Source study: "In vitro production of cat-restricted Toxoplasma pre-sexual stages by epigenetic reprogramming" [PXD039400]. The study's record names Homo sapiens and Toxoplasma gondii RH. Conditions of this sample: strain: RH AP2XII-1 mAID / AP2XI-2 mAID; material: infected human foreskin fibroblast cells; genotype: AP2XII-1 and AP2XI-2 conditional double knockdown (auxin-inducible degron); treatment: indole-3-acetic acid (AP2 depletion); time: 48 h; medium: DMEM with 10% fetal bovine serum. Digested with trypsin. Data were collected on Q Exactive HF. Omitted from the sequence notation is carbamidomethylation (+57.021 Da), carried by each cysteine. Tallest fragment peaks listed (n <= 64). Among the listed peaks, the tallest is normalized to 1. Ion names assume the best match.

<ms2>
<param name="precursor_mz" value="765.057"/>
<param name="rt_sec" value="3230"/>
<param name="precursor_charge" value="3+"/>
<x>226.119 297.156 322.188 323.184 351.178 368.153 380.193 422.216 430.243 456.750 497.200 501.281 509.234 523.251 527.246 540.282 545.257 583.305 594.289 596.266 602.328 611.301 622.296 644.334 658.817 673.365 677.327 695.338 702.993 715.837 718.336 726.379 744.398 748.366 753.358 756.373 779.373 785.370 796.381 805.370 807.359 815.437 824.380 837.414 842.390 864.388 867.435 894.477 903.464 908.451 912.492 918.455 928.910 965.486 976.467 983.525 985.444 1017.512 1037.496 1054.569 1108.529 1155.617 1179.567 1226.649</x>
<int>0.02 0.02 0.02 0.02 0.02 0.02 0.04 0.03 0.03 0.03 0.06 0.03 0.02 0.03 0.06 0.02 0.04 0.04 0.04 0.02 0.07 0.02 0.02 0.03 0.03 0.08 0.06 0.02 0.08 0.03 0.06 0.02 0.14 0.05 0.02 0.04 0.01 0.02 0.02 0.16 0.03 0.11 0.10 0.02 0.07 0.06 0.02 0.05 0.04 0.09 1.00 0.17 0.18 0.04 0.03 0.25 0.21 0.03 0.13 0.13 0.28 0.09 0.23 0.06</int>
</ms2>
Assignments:
y4	430.243
y5 +A	501.281
y6 +T	602.328
y7 +A	673.365
y8 +A	744.398
y9 +A	815.437
y10 +P	912.492
y10 2+	456.750
y11 +A	983.525
y12 +A	1054.569
y13 +T	1155.617
y14 +A	1226.649
y16 2+ +PQ	726.379
b5	545.257
b8 +PEA	842.390
y10-H2O	894.477
b5-H2O	527.246
b8-H2O	824.380
internal PQ	226.119
internal APQ	297.156
internal PEAPQ	523.251
internal PQATAA	540.282
internal PEAPQA	594.289
Peptide call: ETVNTPEAPQATAAPAAATASPAR - 99%
Elemental formula: C96H157N29O36 | Calculated mass: 2292.1346 Da | Protein: Uncharacterized protein (BN1205_024640, V4ZPQ9) | Protein's organism: Toxoplasma gondii | Measured neutral mass: 2292.149 Da
Further peaks fit a co-eluting peptide: VGGHAAEYGAEALER (2+, m/z 765.37): b4 351.178, b5 422.216, b7 622.296, y8 908.451, y9 1037.496, y10 1108.529, y11 1179.567